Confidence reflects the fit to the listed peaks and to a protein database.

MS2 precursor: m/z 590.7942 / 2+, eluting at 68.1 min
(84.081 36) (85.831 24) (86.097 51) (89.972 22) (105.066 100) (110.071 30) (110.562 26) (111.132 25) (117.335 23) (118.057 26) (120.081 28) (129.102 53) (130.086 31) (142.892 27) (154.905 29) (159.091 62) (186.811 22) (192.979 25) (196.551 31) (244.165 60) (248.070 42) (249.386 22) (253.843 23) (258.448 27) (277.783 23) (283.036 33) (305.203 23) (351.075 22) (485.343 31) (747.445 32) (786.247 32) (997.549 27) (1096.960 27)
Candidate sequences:
  SC[Carbamidomethyl]WFDIKPK 99%
PTMs: carbamidomethylation on C2
Formula: C55H81N13O14S
Precursor error: -0.7 ppm
Share of listed intensity explained: 39%
Backbone bonds with an ion: 4 of 8
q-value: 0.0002
Order not shown by the fragments: S1-C2, F4-D5, I6-K7, P8-K9
Explained peaks: {"159.091": "immonium W", "244.165": "y2", "129.102": "y1-H2O", "86.097": "immonium L/I", "248.070": "b2", "84.081": "immonium K-NH3", "747.445": "y6", "130.086": "y1-NH3", "485.343": "y4", "120.081": "immonium F"}

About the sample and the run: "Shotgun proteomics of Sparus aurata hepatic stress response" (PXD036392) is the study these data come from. The biological source of the sample is Sparus aurata. The sample: material: liver; trial: net handling; time: 45 days. Proteolysis: trypsin. The peptides were measured on Q Exactive.